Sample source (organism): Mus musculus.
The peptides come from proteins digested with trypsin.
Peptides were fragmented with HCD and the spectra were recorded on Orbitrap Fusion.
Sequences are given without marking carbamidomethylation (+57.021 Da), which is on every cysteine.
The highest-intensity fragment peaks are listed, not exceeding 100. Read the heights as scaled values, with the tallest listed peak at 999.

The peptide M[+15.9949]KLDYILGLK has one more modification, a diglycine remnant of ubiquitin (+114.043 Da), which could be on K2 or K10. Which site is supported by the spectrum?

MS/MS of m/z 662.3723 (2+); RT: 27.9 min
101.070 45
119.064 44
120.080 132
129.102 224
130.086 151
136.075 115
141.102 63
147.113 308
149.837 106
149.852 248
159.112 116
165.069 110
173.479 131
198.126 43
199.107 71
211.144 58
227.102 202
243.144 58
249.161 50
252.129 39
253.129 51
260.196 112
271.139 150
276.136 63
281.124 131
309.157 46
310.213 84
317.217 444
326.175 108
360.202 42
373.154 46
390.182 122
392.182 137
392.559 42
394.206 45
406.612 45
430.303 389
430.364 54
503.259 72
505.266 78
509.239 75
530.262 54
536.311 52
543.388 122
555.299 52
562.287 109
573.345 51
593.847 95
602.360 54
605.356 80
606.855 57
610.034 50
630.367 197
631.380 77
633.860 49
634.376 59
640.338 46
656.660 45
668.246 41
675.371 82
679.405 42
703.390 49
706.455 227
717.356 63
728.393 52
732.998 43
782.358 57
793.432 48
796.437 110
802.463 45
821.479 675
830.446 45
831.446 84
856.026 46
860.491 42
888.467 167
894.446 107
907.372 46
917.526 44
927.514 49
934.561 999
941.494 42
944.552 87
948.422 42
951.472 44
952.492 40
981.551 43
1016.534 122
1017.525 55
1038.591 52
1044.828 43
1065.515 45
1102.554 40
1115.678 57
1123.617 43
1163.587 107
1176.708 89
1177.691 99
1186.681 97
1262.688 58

It sits on K2: M[+15.9949]K[+114.0429]LDYILGLK. y3 at 317.217, y7 at 821.479 and y8 at 934.561 can be explained by K2 but not by K10.

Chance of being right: 0.99
Annotated peaks: 129.102 [y1-H2O], 130.086 [y1-NH3], 136.075 [Imm-Y], 147.113 [y1], 260.196 [y2], 317.217 [y3], 373.154 [b2-NH3], 390.182 [b2], 392.182 [LDY internal], 430.303 [y4], 503.259 [b3], 505.266 [LDYI internal], 543.388 [y5], 706.455 [y6], 717.356 [b5-CH4SO], 821.479 [y7], 830.446 [b6-CH4SO], 894.446 [b6], 917.526 [y8-NH3], 934.561 [y8], 1176.708 [y9]